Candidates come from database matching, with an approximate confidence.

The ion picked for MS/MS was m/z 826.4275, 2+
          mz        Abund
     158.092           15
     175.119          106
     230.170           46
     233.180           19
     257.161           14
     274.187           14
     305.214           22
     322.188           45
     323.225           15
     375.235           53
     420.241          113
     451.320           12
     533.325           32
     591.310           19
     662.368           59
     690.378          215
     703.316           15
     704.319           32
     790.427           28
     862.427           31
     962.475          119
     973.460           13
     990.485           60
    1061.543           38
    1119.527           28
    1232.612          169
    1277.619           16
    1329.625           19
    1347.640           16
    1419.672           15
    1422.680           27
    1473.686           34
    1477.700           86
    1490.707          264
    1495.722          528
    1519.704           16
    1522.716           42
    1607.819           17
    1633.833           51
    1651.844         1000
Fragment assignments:
- 158.09: y1-NH3
- 175.12: y1
- 257.16: y2-NH3
- 274.19: y2
- 305.21: tag ion
- 375.24: y3
- 420.24: b1
- 533.33: b2
- 591.31: y5
- 662.37: b3
- 690.38: y6
- 790.43: b4
- 862.43: y8
- 962.48: b6
- 973.46: y9-NH3
- 990.49: y9
- 1061.54: b7
- 1119.53: y10
- 1232.61: y11
- 1277.62: b9
- 1651.84: parent
Likeliest peptide: (tmtpro)-DLEQGDVSETVR
Estimated probability: 99%
Alternative assignments: none found
PTMs: a TMTpro tag on the N-terminus | Theoretical neutral mass: 1650.8385 Da | Precursor mass error: +1.2 ppm | Protein match: DNA ligase (LIG3, A0A9F2WH09) | Location: 354-365 | Taxon: Python bivittatus | Precursor neutral mass: 1650.840 Da

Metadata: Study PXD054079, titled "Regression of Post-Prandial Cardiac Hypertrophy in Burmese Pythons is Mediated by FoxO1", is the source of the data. Material from Python bivittatus was analysed. The study asks how post-prandial cardiac hypertrophy in Burmese pythons regresses during fasting after a meal. Python ventricular tissue from several feeding timepoints (2 pythons per timepoint, 2 preparations per ventricle) was profiled by TMT-based proteomics alongside transcriptomics, and FoxO1 function was tested in cultured cardiomyocytes treated with post-fed python plasma. The sample: material: heart ventricle tissue; mixed: pooled feeding timepoints (TMT multiplex). Proteolytic enzyme: trypsin. The mass spectrometer used for acquisition was Q Exactive HF-X. These are deconvoluted peaks, so an ion of higher charge, the precursor included, can appear at its 1+ m/z.